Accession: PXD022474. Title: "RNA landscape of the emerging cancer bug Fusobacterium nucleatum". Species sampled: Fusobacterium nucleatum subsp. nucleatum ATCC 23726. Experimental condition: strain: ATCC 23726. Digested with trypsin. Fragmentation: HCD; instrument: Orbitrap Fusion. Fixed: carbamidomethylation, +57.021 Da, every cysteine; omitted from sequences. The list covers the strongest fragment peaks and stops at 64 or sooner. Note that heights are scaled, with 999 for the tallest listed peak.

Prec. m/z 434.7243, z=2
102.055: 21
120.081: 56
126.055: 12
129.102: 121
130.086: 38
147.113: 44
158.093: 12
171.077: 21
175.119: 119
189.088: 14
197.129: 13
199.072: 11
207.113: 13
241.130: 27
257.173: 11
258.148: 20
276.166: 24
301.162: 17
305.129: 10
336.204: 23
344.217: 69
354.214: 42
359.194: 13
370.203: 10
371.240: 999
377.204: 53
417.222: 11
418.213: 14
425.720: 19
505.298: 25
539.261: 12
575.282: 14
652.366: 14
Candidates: {"ESFKTEK": "99%"}
PTMs: none
Calculated mass: 867.4338 Da
Mass error: +0.3 ppm
Share of listed intensity explained: 25%
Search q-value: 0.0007
Observed mass: 867.434 Da
Order not fixed by the main ion series: T5-E6
Marked peaks: {"y1": 147.113, "y3": 377.204, "y4": 505.298, "y5": 652.366, "y6 2+": 370.203, "y1-H2O": 129.102, "y1-NH3": 130.086, "y2-H2O": 258.148, "y3-H2O": 359.194, "b2-H2O": 199.072, "b5-H2O": 575.282, "a1": 102.055, "a2": 189.088, "parent-H2O 2+": 425.720, "imm F": 120.081}